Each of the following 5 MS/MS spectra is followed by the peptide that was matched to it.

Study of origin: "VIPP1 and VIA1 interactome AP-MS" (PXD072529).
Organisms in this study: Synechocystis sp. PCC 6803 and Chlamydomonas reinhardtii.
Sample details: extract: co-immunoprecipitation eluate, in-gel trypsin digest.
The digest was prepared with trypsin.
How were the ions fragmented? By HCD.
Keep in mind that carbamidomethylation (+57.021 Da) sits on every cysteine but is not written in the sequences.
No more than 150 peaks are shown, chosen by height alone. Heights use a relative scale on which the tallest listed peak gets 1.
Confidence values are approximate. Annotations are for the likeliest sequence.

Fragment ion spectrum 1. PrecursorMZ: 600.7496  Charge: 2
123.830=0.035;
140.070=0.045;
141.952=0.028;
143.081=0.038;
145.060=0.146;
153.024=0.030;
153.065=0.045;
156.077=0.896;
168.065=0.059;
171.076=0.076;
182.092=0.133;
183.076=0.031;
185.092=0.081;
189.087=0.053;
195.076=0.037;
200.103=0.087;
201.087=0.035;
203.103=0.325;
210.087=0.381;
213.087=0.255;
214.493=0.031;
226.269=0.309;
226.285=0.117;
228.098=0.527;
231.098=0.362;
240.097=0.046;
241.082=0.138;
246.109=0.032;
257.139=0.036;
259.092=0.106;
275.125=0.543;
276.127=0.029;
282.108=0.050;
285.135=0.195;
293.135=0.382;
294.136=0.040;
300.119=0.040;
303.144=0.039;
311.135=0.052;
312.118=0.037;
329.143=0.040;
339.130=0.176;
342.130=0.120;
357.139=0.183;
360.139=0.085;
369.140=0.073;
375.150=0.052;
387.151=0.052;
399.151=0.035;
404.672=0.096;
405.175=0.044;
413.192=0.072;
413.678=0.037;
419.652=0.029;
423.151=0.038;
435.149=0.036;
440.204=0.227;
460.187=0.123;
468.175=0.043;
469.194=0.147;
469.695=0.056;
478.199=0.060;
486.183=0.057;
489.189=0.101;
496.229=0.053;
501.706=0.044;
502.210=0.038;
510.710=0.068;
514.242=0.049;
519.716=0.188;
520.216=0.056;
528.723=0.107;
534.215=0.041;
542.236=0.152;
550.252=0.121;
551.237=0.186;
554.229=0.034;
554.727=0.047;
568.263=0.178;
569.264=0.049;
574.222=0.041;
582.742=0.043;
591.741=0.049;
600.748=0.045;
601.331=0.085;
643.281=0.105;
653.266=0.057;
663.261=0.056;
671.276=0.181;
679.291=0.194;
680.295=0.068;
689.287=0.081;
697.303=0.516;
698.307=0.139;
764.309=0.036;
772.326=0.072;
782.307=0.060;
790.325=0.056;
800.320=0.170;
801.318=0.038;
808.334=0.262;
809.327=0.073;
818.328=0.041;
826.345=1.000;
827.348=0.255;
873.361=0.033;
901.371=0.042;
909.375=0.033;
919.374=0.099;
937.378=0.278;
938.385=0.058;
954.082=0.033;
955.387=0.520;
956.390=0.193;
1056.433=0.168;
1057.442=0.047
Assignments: 156.08 y1, 293.14 y2, 440.20 y3, 568.26 y4, 697.30 y5, 826.35 y6, 413.68 y6++, 955.39 y7, 478.20 y7++, 1056.43 y8, 528.72 y8++, 145.06 b2, 246.11 b3, 375.15 b4, 275.13 y2-H2O, 550.25 y4-H2O, 551.24 y4-NH3, 679.29 y5-H2O, 808.33 y6-H2O, 809.33 y6-NH3, 404.67 y6-H2O++, 937.38 y7-H2O, 469.19 y7-H2O++, 519.72 y8-H2O++, 228.10 b3-H2O, 357.14 b4-H2O, 486.18 b5-H2O, 591.74 precursor-H2O++, 600.75 precursor++, 171.08 int ST-H2O, 189.09 int ST, 203.10 int TE-CO, 213.09 int TE-H2O, 231.10 int TE, 241.08 int EE-H2O, 257.14 int FH-CO, 259.09 int EE, 285.14 int FH, 342.13 int TEE-H2O, 360.14 int TEE, 369.14 int EEQ-H2O, 387.15 int EEQ, 405.18 int EQF, 413.19 int QFH, 534.22 int EEQF, 542.24 int EQFH, 276.13 y2-H2O M+1, 294.14 y2 M+1, 469.70 y7-H2O++ M+1, 520.22 y8-H2O++ M+1, 569.26 y4 M+1, 680.30 y5-H2O M+1, 698.31 y5 M+1, 827.35 y6 M+1, 938.39 y7-H2O M+1, 956.39 y7 M+1, 1057.44 y8 M+1
Possible peptides:
* GSTEEEQFHH	0.99
Modifications: none; Error: +0.3 ppm; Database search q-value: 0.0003

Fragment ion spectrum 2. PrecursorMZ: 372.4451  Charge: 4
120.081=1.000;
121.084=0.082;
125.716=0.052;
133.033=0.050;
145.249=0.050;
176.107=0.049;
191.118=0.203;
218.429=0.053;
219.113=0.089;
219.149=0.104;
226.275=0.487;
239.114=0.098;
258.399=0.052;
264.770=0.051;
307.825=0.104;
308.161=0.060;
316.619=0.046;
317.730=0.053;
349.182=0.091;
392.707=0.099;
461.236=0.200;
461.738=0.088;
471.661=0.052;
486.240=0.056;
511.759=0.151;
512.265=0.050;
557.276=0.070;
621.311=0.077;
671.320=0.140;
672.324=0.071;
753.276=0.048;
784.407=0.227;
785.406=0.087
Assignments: 349.18 y3, 486.24 y4, 557.28 y5, 671.32 y6, 784.41 y7, 392.71 y7++, 461.24 y8++, 307.83 y8+++, 511.76 y9++, 219.15 a2, 191.12 int FA-CO, 219.11 int FA, 239.11 int TH, 120.08 immonium F, 121.08 immonium F M+1, 308.16 y8+++ M+1, 461.74 y8++ M+1, 512.27 y9++ M+1, 672.32 y6 M+1, 785.41 y7 M+1
Possible peptides:
* VFAFTHLNAHSSR	0.99
Modifications: none; Error: +2.4 ppm; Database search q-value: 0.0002

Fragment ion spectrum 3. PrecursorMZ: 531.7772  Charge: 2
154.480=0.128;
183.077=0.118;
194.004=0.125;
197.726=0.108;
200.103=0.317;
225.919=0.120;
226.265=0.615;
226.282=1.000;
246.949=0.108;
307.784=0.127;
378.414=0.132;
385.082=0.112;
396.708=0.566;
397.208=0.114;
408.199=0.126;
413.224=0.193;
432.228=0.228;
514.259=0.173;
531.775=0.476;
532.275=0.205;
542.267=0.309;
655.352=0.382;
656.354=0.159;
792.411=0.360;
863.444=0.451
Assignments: 413.22 y3, 542.27 y4, 655.35 y5, 792.41 y6, 396.71 y6++, 863.44 y7, 432.23 y7++, 200.10 b2, 408.20 b4, 183.08 b2-NH3, 531.78 precursor++, 397.21 y6++ M+1, 532.28 precursor++ M+1, 656.35 y5 M+1
Possible peptides:
* AQAHLEHTR	0.99
Modifications: none; Error: +3.0 ppm; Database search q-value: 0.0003

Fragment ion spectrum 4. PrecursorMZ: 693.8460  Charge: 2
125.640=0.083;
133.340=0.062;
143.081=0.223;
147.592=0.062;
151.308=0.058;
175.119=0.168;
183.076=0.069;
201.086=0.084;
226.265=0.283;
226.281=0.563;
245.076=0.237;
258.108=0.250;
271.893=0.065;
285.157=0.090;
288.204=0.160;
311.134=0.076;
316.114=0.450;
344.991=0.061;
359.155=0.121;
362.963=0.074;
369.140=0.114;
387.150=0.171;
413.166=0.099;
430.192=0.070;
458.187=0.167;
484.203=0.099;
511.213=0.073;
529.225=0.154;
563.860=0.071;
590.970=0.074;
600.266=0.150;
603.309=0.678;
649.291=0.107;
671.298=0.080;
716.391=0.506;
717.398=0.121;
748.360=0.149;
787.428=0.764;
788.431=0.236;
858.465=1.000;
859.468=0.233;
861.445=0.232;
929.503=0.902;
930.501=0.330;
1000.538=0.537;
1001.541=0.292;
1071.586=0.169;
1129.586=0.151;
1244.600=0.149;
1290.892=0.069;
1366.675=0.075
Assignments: 175.12 y1, 288.20 y2, 603.31 y5, 716.39 y6, 787.43 y7, 858.47 y8, 929.50 y9, 1000.54 y10, 1129.59 y11, 1244.60 y12, 143.08 b2, 258.11 b3, 387.15 b4, 458.19 b5, 529.23 b6, 600.27 b7, 671.30 b8, 369.14 b4-H2O, 511.21 b6-H2O, 359.16 a4, 430.19 a5, 183.08 int EA-H2O, 201.09 int EA, 245.08 int DE, 285.16 int AAAA, 316.11 int ADE, 717.40 y6 M+1, 788.43 y7 M+1, 859.47 y8 M+1, 930.50 y9 M+1, 1001.54 y10 M+1
Possible peptides:
* AADEAAAALGEELR	0.99
Modifications: none; Error: -0.9 ppm; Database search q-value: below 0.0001

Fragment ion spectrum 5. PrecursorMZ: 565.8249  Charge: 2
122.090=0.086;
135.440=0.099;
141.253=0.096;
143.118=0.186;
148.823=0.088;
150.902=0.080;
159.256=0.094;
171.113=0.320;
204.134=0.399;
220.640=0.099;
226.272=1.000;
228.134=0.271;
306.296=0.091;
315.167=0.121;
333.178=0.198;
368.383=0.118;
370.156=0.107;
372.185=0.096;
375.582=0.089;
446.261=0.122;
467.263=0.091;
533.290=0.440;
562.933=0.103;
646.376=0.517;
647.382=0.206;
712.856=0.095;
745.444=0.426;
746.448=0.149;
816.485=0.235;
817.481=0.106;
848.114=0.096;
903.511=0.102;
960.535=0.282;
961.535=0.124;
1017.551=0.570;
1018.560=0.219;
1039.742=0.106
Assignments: 204.13 y2, 745.44 y7, 816.49 y8, 903.51 y9, 960.54 y10, 171.11 b2, 228.13 b3, 315.17 b4, 143.12 a2, 746.45 y7 M+1, 817.48 y8 M+1, 961.54 y10 M+1
Possible peptides:
* AVGSAARRTGGK	0.90
Modifications: none; Error: +3.2 ppm; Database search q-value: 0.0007